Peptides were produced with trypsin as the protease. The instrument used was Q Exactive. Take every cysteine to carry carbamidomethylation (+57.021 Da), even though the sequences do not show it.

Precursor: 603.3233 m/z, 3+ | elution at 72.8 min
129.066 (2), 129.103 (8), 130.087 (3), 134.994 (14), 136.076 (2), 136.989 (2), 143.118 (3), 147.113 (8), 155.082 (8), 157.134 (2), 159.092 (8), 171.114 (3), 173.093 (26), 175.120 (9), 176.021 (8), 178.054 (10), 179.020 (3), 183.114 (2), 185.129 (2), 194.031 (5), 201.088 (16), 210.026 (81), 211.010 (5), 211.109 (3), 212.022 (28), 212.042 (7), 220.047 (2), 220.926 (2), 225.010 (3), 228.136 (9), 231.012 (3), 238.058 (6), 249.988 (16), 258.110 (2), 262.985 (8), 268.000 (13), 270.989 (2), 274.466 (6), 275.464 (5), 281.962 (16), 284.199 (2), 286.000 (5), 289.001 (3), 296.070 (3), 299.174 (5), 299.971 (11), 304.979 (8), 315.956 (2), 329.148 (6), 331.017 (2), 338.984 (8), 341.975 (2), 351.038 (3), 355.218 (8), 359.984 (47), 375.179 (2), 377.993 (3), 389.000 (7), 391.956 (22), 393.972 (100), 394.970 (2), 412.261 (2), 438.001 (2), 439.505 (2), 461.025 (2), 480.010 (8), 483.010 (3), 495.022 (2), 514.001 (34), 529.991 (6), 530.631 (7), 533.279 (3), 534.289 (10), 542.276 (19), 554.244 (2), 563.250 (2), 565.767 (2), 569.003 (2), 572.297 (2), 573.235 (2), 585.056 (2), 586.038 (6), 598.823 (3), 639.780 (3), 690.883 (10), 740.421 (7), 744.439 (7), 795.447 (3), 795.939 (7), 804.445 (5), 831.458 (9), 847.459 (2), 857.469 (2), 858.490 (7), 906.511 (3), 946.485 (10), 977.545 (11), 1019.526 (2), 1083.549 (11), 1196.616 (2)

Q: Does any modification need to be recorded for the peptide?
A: No.

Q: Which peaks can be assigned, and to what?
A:
y1	147.113
y5	534.289
y7	744.439
y8	831.458
y9	946.485
y10	1083.549
y10^2	542.276
y11	1196.616
y11^2	598.823
y13^2	690.883
y14^2	740.421
y15^2	804.445
b2	201.088
b3	329.148
y1-H2O	129.103
y1-NH3	130.087
y10-H2O^2	533.279
y15-H2O^2	795.447
y15-NH3^2	795.939
b11-H2O^2	572.297
a2	173.093
internal-VAL	284.199
internal-QVA	299.174

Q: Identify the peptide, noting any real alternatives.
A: AEQVALIHDSPITGTQK (99%)